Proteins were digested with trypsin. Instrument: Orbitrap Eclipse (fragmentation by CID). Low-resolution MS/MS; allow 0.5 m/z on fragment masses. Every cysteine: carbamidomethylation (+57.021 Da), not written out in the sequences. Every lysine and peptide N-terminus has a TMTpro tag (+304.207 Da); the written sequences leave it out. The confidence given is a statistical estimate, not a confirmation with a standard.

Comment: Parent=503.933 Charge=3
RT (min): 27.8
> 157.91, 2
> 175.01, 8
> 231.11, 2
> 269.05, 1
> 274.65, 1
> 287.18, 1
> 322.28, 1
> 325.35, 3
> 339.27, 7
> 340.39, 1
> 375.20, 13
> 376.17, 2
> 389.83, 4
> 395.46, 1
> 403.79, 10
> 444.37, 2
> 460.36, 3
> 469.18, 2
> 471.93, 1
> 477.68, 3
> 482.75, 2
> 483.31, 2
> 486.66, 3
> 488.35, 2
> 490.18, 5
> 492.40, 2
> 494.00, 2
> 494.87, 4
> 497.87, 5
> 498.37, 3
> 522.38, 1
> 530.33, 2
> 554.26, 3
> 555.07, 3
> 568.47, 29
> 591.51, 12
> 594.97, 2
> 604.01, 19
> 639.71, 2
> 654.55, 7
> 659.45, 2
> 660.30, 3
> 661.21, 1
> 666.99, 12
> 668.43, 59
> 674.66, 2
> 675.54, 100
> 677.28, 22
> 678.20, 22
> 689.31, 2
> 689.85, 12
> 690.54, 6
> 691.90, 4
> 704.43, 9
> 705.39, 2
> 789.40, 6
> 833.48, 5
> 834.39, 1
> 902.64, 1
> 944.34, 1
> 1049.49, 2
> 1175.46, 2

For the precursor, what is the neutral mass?
The calculation (m/z − 1.00728) × 3 returns 1508.777 Da.

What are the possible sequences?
{"RSEELSEAER": 0.99}

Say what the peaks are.
ion	m/z
y(1)	175.01
b(1)^2	231.11
b(3)^2	339.27
y(3)	375.20
y(3) 13C	376.17
b(4)^2	403.79
b(5)^2	460.36
b(6)-18^2	494.87
b(7)^2	568.47
y(5)	591.51
b(8)^2	604.01
b(9)^2	668.43
b(3)	677.28
y(6)	704.43
y(6) 13C	705.39
b(4)-17	789.40
y(7)	833.48
y(7) 13C	834.39
y(9)	1049.49